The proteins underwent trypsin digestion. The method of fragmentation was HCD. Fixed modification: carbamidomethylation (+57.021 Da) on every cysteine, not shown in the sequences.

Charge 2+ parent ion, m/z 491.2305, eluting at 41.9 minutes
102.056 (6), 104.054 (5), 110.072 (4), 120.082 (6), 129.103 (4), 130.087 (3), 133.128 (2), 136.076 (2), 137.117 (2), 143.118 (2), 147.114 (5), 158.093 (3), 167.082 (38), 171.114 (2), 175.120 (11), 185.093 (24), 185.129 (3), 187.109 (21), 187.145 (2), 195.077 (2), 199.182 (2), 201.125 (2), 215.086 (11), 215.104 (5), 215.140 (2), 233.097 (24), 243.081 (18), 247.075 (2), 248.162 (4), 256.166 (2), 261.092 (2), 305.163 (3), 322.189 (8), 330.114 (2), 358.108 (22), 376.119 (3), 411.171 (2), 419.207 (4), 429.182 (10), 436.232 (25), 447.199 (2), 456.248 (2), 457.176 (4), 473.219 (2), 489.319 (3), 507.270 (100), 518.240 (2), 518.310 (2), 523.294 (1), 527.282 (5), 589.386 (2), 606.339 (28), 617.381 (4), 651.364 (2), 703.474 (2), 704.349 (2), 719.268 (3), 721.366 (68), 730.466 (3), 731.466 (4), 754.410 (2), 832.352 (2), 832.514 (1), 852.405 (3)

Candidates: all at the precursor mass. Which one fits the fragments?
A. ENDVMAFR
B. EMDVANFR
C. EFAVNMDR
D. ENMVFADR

Answer B: EMDVANFR.

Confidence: 99%
Explained peaks: [(102.056, "a1"), (104.054, "immonium M"), (120.082, "immonium F"), (143.118, "int(VA-CO)"), (158.093, "y1-NH3"), (171.114, "int(VA)"), (175.120, "y1"), (187.109, "int(DV-CO)"), (215.104, "int(DV)"), (233.097, "a2"), (243.081, "b2-H2O"), (247.075, "int(MD)"), (261.092, "b2"), (305.163, "y2-NH3"), (322.189, "y2"), (358.108, "b3-H2O"), (376.119, "b3"), (419.207, "y3-NH3"), (436.232, "y3"), (457.176, "b4-H2O"), (507.270, "y4"), (606.339, "y5"), (721.366, "y6"), (852.405, "y7")]